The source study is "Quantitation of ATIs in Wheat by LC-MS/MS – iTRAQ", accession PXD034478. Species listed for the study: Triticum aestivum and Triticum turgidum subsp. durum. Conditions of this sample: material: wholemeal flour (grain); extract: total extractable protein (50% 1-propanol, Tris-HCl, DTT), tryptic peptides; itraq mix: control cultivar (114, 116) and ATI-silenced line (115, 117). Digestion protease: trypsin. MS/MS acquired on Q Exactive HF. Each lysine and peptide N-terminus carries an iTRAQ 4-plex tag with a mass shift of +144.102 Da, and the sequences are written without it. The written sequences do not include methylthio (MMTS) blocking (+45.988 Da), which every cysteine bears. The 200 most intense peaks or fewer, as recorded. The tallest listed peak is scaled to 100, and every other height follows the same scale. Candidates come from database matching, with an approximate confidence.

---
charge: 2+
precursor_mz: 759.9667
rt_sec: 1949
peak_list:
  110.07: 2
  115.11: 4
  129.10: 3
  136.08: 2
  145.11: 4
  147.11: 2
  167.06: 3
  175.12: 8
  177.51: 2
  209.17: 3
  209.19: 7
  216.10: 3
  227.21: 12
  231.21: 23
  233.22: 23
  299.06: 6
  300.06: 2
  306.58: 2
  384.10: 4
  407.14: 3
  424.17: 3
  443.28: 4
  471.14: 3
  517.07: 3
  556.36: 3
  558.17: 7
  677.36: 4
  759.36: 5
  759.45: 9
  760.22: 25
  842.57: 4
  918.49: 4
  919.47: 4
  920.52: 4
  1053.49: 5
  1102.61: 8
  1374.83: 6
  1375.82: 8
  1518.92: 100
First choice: KALGALPLYER
Confidence: high, 90%
Not ruled out: none found
Mods: only the fixed ones
Molecular formula: C65[13C]6H119N17[15N]2O17
Mass error: +1.0 ppm
Matched intensity: 38%
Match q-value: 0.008
Order not shown by the fragments: K1-L6, P7-E10
Marked peaks:
| m/z | ion |
|---|---|
| 1518.92 | parent+ |
| 175.12 | y1+ |
| 145.11 | intact tag |
| 842.57 | b6+ |
| 677.36 | y5+ |
| 115.11 | reporter |
| 136.08 | imm Y |